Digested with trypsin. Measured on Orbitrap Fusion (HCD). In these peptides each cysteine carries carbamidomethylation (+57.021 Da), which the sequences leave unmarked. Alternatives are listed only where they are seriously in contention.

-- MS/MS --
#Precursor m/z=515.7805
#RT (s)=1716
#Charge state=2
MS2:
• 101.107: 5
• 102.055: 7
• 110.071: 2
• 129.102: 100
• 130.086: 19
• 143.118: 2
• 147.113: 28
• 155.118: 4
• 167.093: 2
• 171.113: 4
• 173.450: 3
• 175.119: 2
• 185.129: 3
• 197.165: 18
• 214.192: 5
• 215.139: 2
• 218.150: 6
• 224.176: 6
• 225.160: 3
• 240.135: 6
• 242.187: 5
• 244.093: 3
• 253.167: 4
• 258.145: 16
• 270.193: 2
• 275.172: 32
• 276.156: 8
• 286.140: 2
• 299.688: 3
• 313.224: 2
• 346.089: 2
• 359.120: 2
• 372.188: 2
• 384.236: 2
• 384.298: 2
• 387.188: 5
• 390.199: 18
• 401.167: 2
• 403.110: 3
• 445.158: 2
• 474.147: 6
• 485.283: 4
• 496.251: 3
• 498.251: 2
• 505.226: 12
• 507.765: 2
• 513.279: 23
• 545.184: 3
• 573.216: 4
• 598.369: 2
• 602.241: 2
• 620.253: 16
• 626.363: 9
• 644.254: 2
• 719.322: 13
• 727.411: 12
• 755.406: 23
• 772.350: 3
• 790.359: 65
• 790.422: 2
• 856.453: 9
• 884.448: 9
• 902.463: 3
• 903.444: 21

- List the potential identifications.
  IRNEIEEK - almost certain, 99%

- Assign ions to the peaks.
  129.102 y1-H2O, 147.113 y1, 755.406 b6, 513.279 b4, 130.086 y1-NH3, 258.145 y2-H2O, 727.411 a6, 626.363 b5, 856.453 a7, 884.448 b7, 276.156 y2, 102.055 E immonium, 101.107 K immonium, 387.188 y3-H2O, 485.283 a4, 253.167 b2-NH3, 496.251 b4-NH3, 270.193 b2, 384.236 b3, 598.369 a5
Probably mixed in: KIAVDDDGAK, 2+, precursor 516.27. Ions: 218.150 y2, 242.187 b2, 275.172 y3, 313.224 b3, 390.199 y4, 505.226 y5, 620.253 y6, 719.322 y7, 790.359 y8, 903.444 y9